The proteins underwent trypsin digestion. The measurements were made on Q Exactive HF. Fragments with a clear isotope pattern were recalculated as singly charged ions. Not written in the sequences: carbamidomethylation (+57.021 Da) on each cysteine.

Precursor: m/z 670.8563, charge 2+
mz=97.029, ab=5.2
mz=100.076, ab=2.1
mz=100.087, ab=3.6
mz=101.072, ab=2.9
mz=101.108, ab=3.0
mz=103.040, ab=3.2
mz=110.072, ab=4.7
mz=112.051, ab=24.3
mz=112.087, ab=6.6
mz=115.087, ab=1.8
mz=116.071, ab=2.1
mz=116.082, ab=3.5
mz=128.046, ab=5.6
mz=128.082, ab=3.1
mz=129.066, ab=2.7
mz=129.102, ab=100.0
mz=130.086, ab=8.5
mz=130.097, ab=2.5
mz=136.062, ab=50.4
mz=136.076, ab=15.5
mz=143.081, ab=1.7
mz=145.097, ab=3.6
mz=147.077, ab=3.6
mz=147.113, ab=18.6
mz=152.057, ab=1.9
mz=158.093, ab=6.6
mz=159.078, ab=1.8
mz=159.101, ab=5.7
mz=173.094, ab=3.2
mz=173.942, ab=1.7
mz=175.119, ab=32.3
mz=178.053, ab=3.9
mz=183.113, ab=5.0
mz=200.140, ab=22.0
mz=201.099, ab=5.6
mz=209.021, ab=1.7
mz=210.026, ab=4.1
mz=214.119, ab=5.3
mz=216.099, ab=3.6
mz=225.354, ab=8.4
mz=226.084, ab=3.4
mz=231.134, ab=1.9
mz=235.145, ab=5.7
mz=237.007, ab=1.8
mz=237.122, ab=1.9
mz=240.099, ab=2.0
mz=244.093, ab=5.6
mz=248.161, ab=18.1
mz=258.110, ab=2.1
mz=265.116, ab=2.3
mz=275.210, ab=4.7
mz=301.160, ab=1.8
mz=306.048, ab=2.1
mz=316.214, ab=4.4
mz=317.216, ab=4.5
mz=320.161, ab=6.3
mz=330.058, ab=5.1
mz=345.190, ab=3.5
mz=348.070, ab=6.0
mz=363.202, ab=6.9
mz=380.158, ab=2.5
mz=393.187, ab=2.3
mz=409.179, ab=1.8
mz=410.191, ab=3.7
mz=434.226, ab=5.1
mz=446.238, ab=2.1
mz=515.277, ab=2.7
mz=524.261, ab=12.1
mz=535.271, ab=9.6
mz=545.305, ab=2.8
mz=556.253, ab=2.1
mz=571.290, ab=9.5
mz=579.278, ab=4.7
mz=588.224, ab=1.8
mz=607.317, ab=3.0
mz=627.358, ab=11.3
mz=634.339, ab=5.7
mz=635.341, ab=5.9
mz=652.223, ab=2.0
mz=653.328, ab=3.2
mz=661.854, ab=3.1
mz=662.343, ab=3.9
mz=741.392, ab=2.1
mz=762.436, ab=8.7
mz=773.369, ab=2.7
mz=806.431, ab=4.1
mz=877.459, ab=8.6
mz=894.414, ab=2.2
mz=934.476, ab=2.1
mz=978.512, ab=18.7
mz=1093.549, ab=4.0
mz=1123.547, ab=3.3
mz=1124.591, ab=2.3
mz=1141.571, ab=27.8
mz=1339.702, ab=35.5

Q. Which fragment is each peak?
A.
147.11: y1
248.16: y2
434.23: y4
535.27: y5
634.34: y6
762.44: y7
877.46: y8
978.51: y9
1141.57: y10
571.29: y10++
635.34: y11++
200.14: b2
363.20: b3
579.28: b5
806.43: b7
1093.55: b10
129.10: y1-H2O
130.09: y1-NH3
231.13: y2-NH3
1123.55: y10-H2O
183.11: b2-NH3
345.19: b3-H2O
446.24: b4-H2O
661.85: p-H2O++
662.34: p-NH3++
101.11: imm. K
136.08: imm. Y

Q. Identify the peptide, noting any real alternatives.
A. AKYTDKVTGETK (0.99)

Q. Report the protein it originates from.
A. Alanine/arginine aminopeptidase (AAP1, P37898, Saccharomyces cerevisiae), residues 113 to 124.

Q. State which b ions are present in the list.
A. b2, b3, b5, b7 and b10.

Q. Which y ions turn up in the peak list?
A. y1, y2, y4, y5, y6, y7, y8, y9, y10 and y11.

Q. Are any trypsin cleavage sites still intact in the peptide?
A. The sequence shows 2: after K2 and K6.